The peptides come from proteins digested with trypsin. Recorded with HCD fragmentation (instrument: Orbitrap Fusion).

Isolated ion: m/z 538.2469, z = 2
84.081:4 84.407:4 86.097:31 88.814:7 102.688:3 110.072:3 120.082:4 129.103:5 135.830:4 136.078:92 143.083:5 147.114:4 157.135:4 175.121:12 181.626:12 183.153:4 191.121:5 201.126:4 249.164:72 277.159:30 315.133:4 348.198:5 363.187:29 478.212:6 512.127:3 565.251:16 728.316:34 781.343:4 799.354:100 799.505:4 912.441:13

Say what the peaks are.
y1 175.121, y3 363.187, y4 478.212, y5 565.251, y6 728.316, y7 799.354, y8 912.441, b2 277.159, b3 348.198, y7-H2O 781.343, a2 249.164, immonium L/I 86.097, immonium Y 136.078

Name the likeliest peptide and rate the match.
YLAYSDGMR [0.99]

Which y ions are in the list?
y1, y3, y4, y5, y6, y7 and y8.

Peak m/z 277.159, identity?
m/z 277.159 is b2: the first 2 residues (YL), charge 1+.

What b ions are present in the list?
b2 and b3.

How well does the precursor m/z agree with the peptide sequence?
From the calculated m/z, 538.2475, an error of -1.1 ppm follows.